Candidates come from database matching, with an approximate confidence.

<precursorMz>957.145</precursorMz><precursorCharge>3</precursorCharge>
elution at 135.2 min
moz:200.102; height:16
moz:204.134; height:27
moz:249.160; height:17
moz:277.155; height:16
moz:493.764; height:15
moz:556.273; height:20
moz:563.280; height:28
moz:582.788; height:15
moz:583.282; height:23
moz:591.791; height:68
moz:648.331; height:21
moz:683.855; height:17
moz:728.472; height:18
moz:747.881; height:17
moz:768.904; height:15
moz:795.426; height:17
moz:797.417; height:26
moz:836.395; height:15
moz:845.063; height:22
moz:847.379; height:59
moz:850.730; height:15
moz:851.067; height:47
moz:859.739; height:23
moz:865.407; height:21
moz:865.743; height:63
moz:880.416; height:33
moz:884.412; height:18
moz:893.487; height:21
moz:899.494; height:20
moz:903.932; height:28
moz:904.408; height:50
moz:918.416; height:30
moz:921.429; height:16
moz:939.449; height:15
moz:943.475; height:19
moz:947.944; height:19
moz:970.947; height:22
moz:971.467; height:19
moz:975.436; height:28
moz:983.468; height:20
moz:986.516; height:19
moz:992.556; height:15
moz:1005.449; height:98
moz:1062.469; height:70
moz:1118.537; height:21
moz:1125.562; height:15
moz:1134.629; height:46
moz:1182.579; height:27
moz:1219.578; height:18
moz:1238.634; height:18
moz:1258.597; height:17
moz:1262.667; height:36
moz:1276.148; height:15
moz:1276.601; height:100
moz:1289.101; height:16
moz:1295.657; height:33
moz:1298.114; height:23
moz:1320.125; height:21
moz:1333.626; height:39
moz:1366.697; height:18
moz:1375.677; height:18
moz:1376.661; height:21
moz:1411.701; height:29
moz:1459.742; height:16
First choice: E(cam)QAKPIADSNAIAQVGTISAGNDEEVGK (long shot) or EQAK(cam)PIADSNAIAQVGTISAGNDEEVGK (long shot)
Localization is not certain.
Precursor neutral mass: 2868.413 Da
Ions assigned, assuming the first: 200.102 -> int QA; 204.134 -> y(2); 556.273 -> b(10)^2; 582.788 -> b(11)-H2O^2; 583.282 -> b(11)-NH3^2; 591.791 -> b(11)^2; 648.331 -> b(12)^2; 683.855 -> b(13)^2; 747.881 -> b(14)^2; 797.417 -> b(15)^2; 847.379 -> y(8); 918.416 -> y(9); 1005.449 -> y(10); 1118.537 -> y(11); 1182.579 -> b(11); 1219.578 -> y(12); 1258.597 -> y(13)-H2O; 1276.601 -> y(13); 1295.657 -> b(12); 1366.697 -> b(13); 1375.677 -> y(14)

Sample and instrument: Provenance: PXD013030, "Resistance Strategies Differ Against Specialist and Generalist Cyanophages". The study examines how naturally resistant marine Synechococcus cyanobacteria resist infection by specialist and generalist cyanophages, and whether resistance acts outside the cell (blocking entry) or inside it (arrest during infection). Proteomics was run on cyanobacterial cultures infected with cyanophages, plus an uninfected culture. Sample conditions: organism: Synechococcus; treatment: cyanophage infection. The peptides result from digestion with trypsin. Peptides were fragmented with HCD and the spectra were recorded on Q Exactive.